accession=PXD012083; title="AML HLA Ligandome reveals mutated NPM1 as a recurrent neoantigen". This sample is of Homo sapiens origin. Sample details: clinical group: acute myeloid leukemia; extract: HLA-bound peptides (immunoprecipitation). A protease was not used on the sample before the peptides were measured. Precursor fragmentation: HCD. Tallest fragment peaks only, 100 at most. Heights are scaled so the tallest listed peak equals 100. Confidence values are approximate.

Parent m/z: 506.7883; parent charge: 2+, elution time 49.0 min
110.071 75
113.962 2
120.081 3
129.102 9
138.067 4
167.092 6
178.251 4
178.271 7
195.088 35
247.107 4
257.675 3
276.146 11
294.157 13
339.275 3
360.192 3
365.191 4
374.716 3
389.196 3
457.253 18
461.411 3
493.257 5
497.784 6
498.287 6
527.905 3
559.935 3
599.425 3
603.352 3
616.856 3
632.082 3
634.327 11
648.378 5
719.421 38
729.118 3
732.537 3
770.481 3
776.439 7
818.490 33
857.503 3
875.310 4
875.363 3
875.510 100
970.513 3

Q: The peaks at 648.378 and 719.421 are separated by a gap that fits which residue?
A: Gap 71.043: alanine (A), residue mass 71.037.

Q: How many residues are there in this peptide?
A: The peptide is 9 residues long.

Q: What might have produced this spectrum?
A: HGVAQVRFV
Match probability: 0.99

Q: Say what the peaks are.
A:
110.071  immonium H
120.081  immonium F
167.092  a2
195.088  b2
276.146  b3-H2O
294.157  b3
365.191  b4
374.716  b7(2+)
493.257  b5
497.784  p-H2O(2+)
498.287  p-H2O(2+) M+1
648.378  y5
719.421  y6
818.490  y7
875.510  y8

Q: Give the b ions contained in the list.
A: b2, b3, b4, b5 and b7.